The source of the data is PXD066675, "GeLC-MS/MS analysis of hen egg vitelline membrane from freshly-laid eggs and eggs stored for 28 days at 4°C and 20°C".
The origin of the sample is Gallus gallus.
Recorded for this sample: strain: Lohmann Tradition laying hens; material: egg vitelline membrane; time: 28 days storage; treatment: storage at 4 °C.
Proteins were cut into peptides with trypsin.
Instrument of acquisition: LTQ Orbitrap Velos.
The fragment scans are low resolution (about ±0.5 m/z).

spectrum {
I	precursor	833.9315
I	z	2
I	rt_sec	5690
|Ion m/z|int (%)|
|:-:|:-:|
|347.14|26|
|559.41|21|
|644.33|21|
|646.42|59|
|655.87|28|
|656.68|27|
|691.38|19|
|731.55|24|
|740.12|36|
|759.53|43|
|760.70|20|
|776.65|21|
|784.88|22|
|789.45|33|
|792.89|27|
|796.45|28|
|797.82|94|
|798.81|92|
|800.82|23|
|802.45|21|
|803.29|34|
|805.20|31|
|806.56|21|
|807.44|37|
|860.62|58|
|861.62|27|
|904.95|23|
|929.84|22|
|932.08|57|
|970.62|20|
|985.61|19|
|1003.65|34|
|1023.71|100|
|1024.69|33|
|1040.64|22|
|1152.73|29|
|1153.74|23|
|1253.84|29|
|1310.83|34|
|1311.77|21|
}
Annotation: 347.14 -> y3 | 559.41 -> y5 | 644.33 -> b7 | 646.42 -> y6 | 655.87 -> y12++ | 691.38 -> y13++ | 759.53 -> y7 | 760.70 -> y7 M+1 | 789.45 -> b8-H2O | 807.44 -> b8 | 860.62 -> y8 | 861.62 -> y8 M+1 | 1003.65 -> b10-H2O | 1023.71 -> y9 | 1024.69 -> y9 M+1 | 1152.73 -> y10 | 1153.74 -> y10 M+1 | 1253.84 -> y11 | 1310.83 -> y12 | 1311.77 -> y12 M+1
Possible peptides:
1. GLDAGTEYTISLVAEK: 0.99
Modifications: none
Precursor mass error: +1.4 ppm
Explained intensity: 51%
Bonds covered: 10 of 15
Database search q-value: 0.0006
Measured neutral mass: 1665.848 Da